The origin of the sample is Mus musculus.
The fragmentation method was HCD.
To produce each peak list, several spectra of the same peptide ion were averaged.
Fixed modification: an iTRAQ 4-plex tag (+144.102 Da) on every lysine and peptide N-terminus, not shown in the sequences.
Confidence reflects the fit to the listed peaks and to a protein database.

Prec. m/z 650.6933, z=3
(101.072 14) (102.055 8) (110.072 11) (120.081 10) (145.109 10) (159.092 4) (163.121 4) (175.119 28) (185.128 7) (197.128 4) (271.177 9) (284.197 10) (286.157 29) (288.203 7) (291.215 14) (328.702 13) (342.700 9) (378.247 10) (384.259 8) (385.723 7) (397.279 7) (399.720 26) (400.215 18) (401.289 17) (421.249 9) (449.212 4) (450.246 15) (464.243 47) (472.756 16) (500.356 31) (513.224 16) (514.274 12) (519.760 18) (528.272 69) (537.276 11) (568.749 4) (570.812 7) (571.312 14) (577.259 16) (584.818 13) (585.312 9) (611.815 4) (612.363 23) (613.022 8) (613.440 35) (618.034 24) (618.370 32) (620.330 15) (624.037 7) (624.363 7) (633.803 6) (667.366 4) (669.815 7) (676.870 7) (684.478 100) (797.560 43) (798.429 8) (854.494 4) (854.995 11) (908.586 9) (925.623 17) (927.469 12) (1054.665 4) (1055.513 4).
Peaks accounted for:
| m/z | ion |
|---|---|
| 175.119 | y1 |
| 288.203 | y2 |
| 401.289 | y3 |
| 500.356 | y4 |
| 613.440 | y5 |
| 684.478 | y6 |
| 797.560 | y7 |
| 925.623 | y8 |
| 1054.665 | y9 |
| 577.259 | b9^2 |
| 633.803 | b10^2 |
| 271.177 | y2-NH3 |
| 384.259 | y3-NH3 |
| 908.586 | y8-NH3 |
| 571.312 | b5-H3PO4 |
| 286.157 | b5-H3PO4^2 |
| 342.700 | b6-H3PO4^2 |
| 798.429 | b7-H3PO4 |
| 399.720 | b7-H3PO4^2 |
| 927.469 | b8-H3PO4 |
| 464.243 | b8-H3PO4^2 |
| 528.272 | b9-H3PO4^2 |
| 568.749 | b9-NH3^2 |
| 584.818 | b10-H3PO4^2 |
| 620.330 | b11-H3PO4^2 |
| 676.870 | b12-H3PO4^2 |
| 618.034 | precursor-H3PO4^3 |
| 185.128 | internal IA |
| 284.197 | internal ALV |
| 397.279 | internal IALV |
| 101.072 | immonium Q |
| 102.055 | immonium E |
| 145.109 | cleaved tag |
| 400.215 | b7-H3PO4^2+i |
| 585.312 | b10-H3PO4^2+i |
| 618.370 | precursor-H3PO4^3+i |
Candidate: GSRGS(ph)LNEQIALVLIR (confidence 80%); alternatively GS(ph)RGSLNEQIALVLIR (confidence 20%)
Positional isomers that this scan does not fully resolve.
Protein: Acyl-CoA-binding domain-containing protein 5 (Acbd5, Q5XG73) | Position in protein: 417-432 | Taxon: Mus musculus